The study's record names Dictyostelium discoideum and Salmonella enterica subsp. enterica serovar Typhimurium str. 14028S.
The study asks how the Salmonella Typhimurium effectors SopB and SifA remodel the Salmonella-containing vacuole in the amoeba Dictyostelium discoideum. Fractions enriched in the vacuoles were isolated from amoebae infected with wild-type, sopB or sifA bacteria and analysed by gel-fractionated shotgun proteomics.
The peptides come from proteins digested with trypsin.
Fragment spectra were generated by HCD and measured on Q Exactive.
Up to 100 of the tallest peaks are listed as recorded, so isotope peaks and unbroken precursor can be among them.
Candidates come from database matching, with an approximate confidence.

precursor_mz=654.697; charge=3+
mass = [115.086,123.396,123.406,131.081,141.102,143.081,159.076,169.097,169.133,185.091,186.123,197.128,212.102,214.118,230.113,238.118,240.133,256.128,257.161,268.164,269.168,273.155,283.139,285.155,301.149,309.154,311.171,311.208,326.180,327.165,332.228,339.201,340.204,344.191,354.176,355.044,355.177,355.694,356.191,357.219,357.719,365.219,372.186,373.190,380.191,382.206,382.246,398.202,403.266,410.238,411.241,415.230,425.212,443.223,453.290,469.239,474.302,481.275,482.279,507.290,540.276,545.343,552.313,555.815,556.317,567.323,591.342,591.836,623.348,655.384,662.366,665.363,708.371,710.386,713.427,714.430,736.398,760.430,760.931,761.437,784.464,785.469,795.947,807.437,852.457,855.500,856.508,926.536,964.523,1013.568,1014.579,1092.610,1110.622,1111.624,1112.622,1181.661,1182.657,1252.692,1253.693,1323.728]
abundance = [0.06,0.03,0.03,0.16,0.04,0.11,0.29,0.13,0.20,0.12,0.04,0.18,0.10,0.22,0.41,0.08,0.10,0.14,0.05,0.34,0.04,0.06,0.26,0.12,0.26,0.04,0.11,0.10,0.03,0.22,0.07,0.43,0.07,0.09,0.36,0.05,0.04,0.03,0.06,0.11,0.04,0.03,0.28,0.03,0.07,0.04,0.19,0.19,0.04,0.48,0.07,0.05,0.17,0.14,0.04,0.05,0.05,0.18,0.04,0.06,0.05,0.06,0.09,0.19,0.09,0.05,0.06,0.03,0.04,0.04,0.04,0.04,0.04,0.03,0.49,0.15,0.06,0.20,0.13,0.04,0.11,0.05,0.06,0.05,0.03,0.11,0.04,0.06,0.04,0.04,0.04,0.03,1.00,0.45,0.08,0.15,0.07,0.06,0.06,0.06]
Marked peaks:
mz,ion
332.228,y2 +K(cam)K
403.266,y3 +A
474.302,y4 +A
545.343,y5 +A
713.427,y7 +PA
357.219,y7²⁺
784.464,y8 +A
855.500,y9 +A
926.536,y10 +A
1013.568,y11 +S
507.290,y11²⁺
1110.622,y12 +P
555.815,y12²⁺
1181.661,y13 +A
591.342,y13²⁺
1252.692,y14 +A
1323.728,y15 +A
662.366,y15²⁺
760.430,y17²⁺ +PV
795.947,y18²⁺ +A
159.076,b2 +SA
230.113,b3 +A
301.149,b4 +A
372.186,b5 +A
443.223,b6 +A
540.276,b7 +P
710.386,b9 +VA
852.457,b11 +AA
1092.610,y12-H2O
212.102,b3-H2O
283.139,b4-H2O
354.176,b5-H2O
425.212,b6-H2O
131.081,a2
273.155,a4
344.191,a5
415.230,a6
115.086,AA-CO internal
141.102,AP-CO internal
143.081,AA internal
169.097,AP internal
169.133,PV-CO internal
185.091,PS internal
197.128,PV internal
214.118,AAA internal
238.118,APS-H2O internal
240.133,AAP internal
256.128,APS internal
257.161,AK(cam) internal
268.164,APV internal
285.155,AAAA internal
311.171,AAAP internal
327.165,AAPS internal
339.201,AAPV internal
382.206,PAAAA internal
398.202,PSAAA internal
410.238,PVAAA internal
567.323,PAAAAK(cam) internal
269.168,APV internal+i
340.204,AAPV internal+i
355.177,b5-H2O+i
357.719,y7²⁺+i
373.190,b5+i
411.241,PVAAA internal+i
556.317,y12²⁺+i
714.430,y7+i
760.931,y17²⁺+i
761.437,y17²⁺+2i
785.469,y8+i
856.508,y9+i
1014.579,y11+i
1111.624,y12+i
1112.622,y12+2i
1182.657,y13+i
1253.693,y14+i
Putative IDs:
- SAAAAAPVAAAPSAAAPAAAAK(cam)K (90%)
Mods: carbamidomethylation on K22
Chemical formula: C85H144N26O27
Theoretical neutral mass: 1961.0694 Da
Matched intensity: 88%
Bond coverage: 19 of 22
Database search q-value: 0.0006
Precursor neutral mass: 1961.069 Da